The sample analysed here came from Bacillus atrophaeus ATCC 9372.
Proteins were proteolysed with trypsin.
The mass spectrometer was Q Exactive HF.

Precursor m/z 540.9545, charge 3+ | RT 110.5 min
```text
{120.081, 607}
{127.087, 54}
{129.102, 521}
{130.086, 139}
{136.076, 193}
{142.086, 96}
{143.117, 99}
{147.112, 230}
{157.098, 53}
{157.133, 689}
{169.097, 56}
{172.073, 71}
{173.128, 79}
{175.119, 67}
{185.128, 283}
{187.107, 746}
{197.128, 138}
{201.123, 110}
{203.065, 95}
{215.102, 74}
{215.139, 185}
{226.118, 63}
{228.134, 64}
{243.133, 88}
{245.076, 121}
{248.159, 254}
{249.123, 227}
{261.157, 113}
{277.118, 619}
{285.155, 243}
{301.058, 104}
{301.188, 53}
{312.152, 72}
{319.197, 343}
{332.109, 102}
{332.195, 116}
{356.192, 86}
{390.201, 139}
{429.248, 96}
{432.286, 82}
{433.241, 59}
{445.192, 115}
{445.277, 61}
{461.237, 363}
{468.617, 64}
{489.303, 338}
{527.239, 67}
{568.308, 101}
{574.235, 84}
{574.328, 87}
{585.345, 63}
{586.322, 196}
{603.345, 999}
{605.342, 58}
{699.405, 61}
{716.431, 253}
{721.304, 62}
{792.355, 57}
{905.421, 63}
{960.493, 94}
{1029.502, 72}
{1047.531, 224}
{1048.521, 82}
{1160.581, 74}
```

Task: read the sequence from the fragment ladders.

Precursor m/z = 540.9545, charge = 3+, neutral mass = 1619.842 Da.

y ladder as read from the C-terminus, with water plus a proton (19.018) as the base:
y1 147.112: +128.094 = K
y2 248.159: +101.047 = T
y3 319.197: +71.038 = A
y4 432.286: +113.089 = L/I
y5 489.303: +57.017 = G
y6 603.345: +114.042 = N
y7 716.431: +113.086 = L/I
y9 960.493: +244.062 = a gap that fits D + E (order open)
y10 1047.531: +87.038 = S
Last y ion to whole peptide (MH+): 573.32 = a gap (residues unknown)

Series: b; read from: N-terminus; start: a proton (1.007):
b2 185.128: +184.121 = a gap that fits A + L/I (order open)
b3 332.195: +147.067 = F
b4 461.237: +129.042 = E
b5 574.328: +113.091 = L/I
b? 905.421: +331.093 = a gap (residues unknown)

Sequence with mass gaps: <gap 184.121>FELS<gap 244.062>LNGLATK. Each L may be isoleucine.

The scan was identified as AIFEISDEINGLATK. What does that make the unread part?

The gap of 184.121 is AI, calculated 184.121.
The gap of 244.062 is DE, calculated 244.070.
Total: 1619.841 Da calculated, 1619.842 Da from the precursor.

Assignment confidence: 99%
Peak labels: 120.081 -> imm(F) | 129.102 -> y1-H2O | 130.086 -> y1-NH3 | 147.112 -> y1 | 157.133 -> a2 | 172.073 -> int. NG | 173.128 -> int. IS-CO | 185.128 -> b2 | 201.123 -> int. IS | 203.065 -> int. SD | 215.139 -> int. EI-CO | 228.134 -> int. IN | 243.133 -> int. EI | 245.076 -> int. DE | 248.159 -> y2 | 249.123 -> int. FE-CO | 261.157 -> int. IF | 277.118 -> int. FE | 285.155 -> int. ING | 301.188 -> y3-H2O | 319.197 -> y3 | 332.109 -> int. SDE | 332.195 -> b3 | 356.192 -> int. NGLA | 390.201 -> int. IFE | 432.286 -> y4 | 433.241 -> a4 | 445.192 -> int. EISD | 461.237 -> b4 | 489.303 -> y5 | 574.328 -> b5 | 585.345 -> y6-H2O | 586.322 -> y6-NH3 | 603.345 -> y6 | 699.405 -> y7-NH3 | 716.431 -> y7 | 905.421 -> b8 | 960.493 -> y9 | 1029.502 -> y10-H2O | 1047.531 -> y10